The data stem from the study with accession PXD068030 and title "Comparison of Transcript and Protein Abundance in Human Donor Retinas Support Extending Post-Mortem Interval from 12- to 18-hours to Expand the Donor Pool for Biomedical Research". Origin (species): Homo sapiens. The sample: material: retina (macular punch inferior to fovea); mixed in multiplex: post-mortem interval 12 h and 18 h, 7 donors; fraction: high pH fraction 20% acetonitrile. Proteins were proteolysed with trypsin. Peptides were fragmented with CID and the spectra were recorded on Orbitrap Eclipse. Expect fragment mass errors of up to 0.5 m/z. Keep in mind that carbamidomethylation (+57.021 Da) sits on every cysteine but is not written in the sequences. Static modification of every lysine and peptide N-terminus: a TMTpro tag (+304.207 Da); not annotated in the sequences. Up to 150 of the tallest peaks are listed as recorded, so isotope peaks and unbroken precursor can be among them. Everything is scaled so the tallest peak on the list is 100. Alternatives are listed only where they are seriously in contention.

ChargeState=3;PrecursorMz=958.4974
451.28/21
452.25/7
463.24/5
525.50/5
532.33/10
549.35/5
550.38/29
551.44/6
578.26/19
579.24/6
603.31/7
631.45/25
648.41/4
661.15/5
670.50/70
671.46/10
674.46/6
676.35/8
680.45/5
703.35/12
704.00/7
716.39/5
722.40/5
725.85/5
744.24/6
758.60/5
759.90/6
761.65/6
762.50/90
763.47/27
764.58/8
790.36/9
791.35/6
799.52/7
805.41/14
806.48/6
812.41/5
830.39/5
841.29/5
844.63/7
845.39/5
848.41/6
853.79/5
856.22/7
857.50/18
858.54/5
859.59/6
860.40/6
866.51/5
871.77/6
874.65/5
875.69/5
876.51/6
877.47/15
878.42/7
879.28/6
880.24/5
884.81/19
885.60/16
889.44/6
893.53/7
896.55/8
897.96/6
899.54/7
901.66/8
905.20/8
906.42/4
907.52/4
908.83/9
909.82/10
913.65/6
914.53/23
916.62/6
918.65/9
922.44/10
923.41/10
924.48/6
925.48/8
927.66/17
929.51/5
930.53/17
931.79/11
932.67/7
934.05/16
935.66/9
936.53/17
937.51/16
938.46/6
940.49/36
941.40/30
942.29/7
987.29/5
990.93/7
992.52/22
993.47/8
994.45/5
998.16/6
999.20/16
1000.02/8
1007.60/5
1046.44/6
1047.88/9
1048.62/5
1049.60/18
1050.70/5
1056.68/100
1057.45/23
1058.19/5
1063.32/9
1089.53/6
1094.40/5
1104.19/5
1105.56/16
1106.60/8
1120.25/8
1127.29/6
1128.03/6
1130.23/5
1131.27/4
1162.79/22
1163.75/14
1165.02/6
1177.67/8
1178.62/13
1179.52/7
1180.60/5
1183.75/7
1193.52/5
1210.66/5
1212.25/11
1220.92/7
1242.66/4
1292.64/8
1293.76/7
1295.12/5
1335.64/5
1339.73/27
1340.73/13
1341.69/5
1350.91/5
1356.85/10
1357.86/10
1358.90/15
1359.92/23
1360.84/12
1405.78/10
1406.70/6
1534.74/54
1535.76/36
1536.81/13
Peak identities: 451.28 y1; 452.25 y1 M+1; 550.38 y2; 551.44 y2 M+1; 670.50 y9++; 676.35 b3; 703.35 b9++; 762.50 y4; 763.47 y4 M+1; 805.41 b4; 806.48 b4 M+1; 848.41 y12++; 877.47 y5; 878.42 y5 M+1; 884.81 b12++; 936.53 b5; 992.52 y6; 993.47 y6 M+1; 999.20 b14++; 1049.60 b6; 1050.70 b6 M+1; 1056.68 b15++; 1162.79 b17++; 1178.62 b7; 1179.52 b7 M+1; 1212.25 b18++; 1242.66 y8; 1292.64 b8; 1293.76 b8 M+1; 1339.73 y9; 1340.73 y9 M+1; 1405.78 b9; 1406.70 b9 M+1; 1534.74 b10; 1535.76 b10 M+1
First choice: ELEEMIENLEPHIDDPDVK
Est. probability: 99%
Modified residues: only the fixed ones
Chemical formula: C113[13C]14H203N25[15N]4O43S
Share of listed intensity explained: 44%
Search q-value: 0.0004
Species: Homo sapiens